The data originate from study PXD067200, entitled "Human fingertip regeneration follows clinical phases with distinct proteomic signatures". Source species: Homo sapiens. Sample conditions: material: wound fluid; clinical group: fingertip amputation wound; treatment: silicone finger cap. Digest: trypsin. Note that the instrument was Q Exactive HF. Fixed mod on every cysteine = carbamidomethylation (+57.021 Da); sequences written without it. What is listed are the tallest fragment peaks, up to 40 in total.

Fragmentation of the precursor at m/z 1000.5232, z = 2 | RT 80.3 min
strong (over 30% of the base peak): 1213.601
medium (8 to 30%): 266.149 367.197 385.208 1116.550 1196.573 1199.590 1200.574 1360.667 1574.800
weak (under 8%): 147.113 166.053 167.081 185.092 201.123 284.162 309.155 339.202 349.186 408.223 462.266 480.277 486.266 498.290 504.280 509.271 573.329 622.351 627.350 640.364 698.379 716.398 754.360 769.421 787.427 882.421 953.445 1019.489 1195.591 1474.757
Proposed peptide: AAPSVTLFPPSSEE[Methyl]LQANK
Probability correct: 0.35
Other possibilities: none
Measured neutral mass: 1999.032 Da
Fragment matches: 147.113 = y1, 573.329 = y5, 716.398 = y6, 1019.489 = y9, 1116.550 = y10, 1213.601 = y11, 1360.667 = y12, 1574.800 = y14, 640.364 = b7, 787.427 = b8, 698.379 = y6-18, 1195.591 = y11-18, 1196.573 = y11-17, 309.155 = b4-18, 408.223 = b5-18, 509.271 = b6-18, 622.351 = b7-18, 769.421 = b8-18, 167.081 = PS-18 internal, 185.092 = PS internal, 201.123 = VT internal, 266.149 = PSV-18 internal, 284.162 = PSV internal, 367.197 = E[Methyl]LQ-18 internal, 385.208 = E[Methyl]LQ internal, 498.290 = PSVTL internal